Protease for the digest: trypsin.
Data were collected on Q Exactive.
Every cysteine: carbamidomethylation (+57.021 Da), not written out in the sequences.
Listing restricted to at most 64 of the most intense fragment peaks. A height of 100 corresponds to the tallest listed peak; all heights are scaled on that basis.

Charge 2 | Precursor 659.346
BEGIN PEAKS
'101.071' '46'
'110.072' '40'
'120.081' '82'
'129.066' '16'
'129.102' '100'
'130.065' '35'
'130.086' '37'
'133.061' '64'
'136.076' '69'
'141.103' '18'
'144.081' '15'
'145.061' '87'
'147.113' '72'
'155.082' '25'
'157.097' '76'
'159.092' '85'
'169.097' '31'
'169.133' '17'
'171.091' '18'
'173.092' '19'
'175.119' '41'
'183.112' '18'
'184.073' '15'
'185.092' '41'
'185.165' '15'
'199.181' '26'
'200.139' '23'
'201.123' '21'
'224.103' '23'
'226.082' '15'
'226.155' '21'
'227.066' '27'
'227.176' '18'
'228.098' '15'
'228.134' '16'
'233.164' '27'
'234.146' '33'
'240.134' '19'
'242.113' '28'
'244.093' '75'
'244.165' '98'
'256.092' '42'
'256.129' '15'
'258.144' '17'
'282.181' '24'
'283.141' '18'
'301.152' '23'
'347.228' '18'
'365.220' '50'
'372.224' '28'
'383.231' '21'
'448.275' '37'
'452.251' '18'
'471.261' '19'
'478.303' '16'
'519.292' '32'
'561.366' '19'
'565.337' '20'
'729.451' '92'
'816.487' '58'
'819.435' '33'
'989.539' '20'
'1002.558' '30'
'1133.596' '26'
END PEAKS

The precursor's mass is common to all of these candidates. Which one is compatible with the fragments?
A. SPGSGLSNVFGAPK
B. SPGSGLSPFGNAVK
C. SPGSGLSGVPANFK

A.

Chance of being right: 0.99
Peak assignments: imm(F) = 120.08; y1-H2O+ = 129.10; y1-NH3+ = 130.09; y1+ = 147.11; a2+ = 157.10; b2+ = 185.09; b3-H2O+ = 224.10; y2-H2O+ = 226.16; SGL-H2O internal = 240.13; b3+ = 242.11; y2+ = 244.17; SGL internal = 258.14; SNV-H2O internal = 283.14; SNV internal = 301.15; y4+ = 372.22; y5+ = 519.29; y8+ = 819.44; y10+ = 989.54; y12+ = 1133.60